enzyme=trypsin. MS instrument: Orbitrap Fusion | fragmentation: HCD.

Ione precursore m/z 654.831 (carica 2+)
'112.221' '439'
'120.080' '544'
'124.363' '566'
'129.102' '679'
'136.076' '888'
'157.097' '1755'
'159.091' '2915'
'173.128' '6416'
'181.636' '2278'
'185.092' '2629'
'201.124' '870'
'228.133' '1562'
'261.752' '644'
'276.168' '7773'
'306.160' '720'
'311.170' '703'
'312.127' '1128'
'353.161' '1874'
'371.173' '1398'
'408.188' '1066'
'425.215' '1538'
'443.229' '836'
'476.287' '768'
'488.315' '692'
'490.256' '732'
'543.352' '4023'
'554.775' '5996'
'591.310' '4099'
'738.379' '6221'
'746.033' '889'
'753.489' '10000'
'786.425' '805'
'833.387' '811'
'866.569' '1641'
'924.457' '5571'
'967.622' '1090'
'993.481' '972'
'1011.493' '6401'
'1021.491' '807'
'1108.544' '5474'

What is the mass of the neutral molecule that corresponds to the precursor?
The m/z less the proton mass (1.00728), all multiplied by 2, is 1307.647 Da.

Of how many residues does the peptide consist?
A total of 11 residues.

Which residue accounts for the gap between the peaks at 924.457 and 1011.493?
Gap: 87.036 | Match: serine (S) | Residue mass: 87.032

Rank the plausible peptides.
{"SIPSWFTVDTR": "secure"}

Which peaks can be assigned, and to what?
imm. F: 120.080
int PS-CO: 157.097
imm. W: 159.091
a2: 173.128
int PS: 185.092
b2: 201.124
y2: 276.168
int PSW-H2O: 353.161
int PSW: 371.173
y9²⁺: 554.775
y5: 591.310
y6: 738.379
y7: 924.457
y8-H2O: 993.481
y8: 1011.493
y9: 1108.544

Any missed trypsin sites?
Missed cleavages: none.

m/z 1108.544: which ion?
That's y9 at m/z 1108.544, in other words the last 9 residues (PSWFTVDTR), charge 1+.

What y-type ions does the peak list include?
y2, y5, y6, y7, y8 and y9.